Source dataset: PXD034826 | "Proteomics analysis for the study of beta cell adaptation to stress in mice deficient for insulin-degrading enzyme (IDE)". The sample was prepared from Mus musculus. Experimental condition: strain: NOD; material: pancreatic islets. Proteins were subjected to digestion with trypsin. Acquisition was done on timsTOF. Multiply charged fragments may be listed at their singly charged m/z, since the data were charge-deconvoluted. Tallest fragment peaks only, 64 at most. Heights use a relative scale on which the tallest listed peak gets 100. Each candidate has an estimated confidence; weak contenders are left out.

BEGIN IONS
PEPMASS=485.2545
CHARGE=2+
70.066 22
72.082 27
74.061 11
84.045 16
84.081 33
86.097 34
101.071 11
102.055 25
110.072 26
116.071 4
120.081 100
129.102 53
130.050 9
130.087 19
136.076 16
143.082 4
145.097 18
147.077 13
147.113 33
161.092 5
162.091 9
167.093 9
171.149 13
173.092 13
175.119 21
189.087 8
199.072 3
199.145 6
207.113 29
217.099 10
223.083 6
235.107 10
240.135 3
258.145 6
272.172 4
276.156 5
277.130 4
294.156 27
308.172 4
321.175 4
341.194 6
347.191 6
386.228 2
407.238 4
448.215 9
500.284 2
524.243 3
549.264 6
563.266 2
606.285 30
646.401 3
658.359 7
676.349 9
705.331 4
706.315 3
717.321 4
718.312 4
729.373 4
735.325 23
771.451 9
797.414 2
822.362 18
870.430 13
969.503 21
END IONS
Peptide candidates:
1) VH(cam)LTDAEK - 55%
2) (cam)-VHLTDAEK - 30%
Annotated peaks, taking the likeliest candidate:
immonium V: 72.08
immonium T: 74.06
immonium E-H2O: 84.05
immonium K-NH3: 84.08
immonium L/I: 86.10
immonium E: 102.06
immonium H: 110.07
y1-H2O: 129.10
y1-NH3: 130.09
y1: 147.11
y2-H2O: 258.15
y2: 276.16
b2: 294.16
y3: 347.19
b3: 407.24
internal H(cam)LTD: 524.24
y5: 563.27
y6: 676.35
y7: 870.43
precursor: 969.50